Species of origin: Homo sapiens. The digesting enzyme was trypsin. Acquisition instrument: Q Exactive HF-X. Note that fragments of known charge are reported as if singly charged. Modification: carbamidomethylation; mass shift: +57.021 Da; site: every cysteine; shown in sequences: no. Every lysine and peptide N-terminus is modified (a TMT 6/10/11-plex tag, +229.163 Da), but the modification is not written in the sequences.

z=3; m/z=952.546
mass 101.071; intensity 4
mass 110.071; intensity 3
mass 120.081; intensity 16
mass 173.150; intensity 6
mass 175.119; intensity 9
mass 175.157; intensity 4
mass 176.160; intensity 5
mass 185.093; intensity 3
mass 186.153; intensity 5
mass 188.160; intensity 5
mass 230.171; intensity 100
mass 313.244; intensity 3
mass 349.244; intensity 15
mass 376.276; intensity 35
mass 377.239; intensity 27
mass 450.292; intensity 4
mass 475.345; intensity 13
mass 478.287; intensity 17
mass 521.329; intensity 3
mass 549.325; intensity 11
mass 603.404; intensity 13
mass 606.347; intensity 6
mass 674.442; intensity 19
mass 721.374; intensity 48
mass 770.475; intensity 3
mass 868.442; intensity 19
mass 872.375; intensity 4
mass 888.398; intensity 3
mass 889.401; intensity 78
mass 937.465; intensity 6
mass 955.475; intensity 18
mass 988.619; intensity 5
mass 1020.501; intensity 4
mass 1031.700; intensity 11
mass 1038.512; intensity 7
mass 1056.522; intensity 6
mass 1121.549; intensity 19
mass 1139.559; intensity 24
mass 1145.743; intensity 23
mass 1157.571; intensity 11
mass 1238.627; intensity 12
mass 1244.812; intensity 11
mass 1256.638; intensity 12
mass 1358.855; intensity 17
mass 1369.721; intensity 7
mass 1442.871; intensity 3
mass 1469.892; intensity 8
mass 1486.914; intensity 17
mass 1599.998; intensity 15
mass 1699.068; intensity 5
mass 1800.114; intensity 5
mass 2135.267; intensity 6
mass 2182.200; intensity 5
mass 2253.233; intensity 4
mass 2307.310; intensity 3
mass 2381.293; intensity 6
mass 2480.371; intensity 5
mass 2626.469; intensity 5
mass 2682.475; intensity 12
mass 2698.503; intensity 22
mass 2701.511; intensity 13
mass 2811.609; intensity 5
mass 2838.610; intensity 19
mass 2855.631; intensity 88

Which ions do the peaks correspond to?
376.276 is y1; 475.345 is y2; 603.404 is y3; 674.442 is y4; 1031.700 is y5; 1145.743 is y6; 1244.812 is y7; 1358.855 is y8; 1486.914 is y9; 1599.998 is y10; 1699.068 is y11; 1800.114 is y12; 2135.267 is y15; 2307.310 is y17; 377.239 is b1; 478.287 is b2; 549.325 is b3; 606.347 is b4; 721.374 is b5; 868.442 is b6; 955.475 is b7; 1056.522 is b8; 1157.571 is b9; 1256.638 is b10; 1369.721 is b11; 2182.200 is b16; 2253.233 is b17; 2381.293 is b18; 2480.371 is b19; 1469.892 is y9-NH3; 937.465 is b7-H2O; 1038.512 is b8-H2O; 1139.559 is b9-H2O; 1238.627 is b10-H2O; 349.244 is a1; 450.292 is a2; 521.329 is a3; 2855.631 is p; 101.071 is Imm-Q; 120.081 is Imm-F; 230.171 is intact tag

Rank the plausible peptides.
FTAGDFSTTVIQNVNKAQVK
Conf.: 0.99